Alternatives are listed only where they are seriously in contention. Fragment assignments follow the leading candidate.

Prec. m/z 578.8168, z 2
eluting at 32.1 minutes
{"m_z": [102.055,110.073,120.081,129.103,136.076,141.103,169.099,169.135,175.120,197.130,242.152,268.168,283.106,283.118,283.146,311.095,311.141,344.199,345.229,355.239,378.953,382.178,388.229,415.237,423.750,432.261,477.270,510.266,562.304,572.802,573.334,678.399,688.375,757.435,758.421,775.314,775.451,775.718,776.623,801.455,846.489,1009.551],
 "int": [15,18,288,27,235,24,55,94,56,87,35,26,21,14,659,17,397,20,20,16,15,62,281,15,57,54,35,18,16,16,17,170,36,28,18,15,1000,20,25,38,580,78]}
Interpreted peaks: y1 +R 175.120, y3 +GI 345.229, y4 +S 432.261, y6 +VF 678.399, y7 +P 775.451, y7^2+ 388.229, y8 +A 846.489, y8^2+ 423.750, y9 +Y 1009.551, b2 +FY 311.141, b3 +A 382.178, y4-17 415.237, y5-17 562.304, y7-18 757.435, y7-17 758.421, a2 283.146, int. AP-28 141.103, int. AP 169.099, int. PV-28 169.135, int. PV 197.130, int. APV 268.168, int. PVF 344.199, Imm-F 120.081, Imm-Y 136.076
Matches: {"FYAPVFSGIR": "99%"}
Mass error: +9.8 ppm | Intensity explained: 92% | Bonds covered: 7 of 9 | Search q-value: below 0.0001 | From protein: Uncharacterized protein (C3Y92_13295, A0A4P6HS32) | Order not shown by the fragments: V5-F6, G8-I9

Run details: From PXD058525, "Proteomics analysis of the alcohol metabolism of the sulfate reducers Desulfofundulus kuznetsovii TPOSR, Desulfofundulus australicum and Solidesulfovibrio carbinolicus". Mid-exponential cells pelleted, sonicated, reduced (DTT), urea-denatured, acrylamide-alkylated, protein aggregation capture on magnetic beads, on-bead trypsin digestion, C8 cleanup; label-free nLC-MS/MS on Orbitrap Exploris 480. Conditions of this sample: material: cells; genotype: wild type; treatment: electron donor: ethanol; dose: 20 mM; medium: sulfate basal medium with cobalt and vitamin B12; time: mid-exponential phase. Protein digestion was performed with trypsin. Spectra were acquired by HCD fragmentation; the instrument was Orbitrap Exploris 480.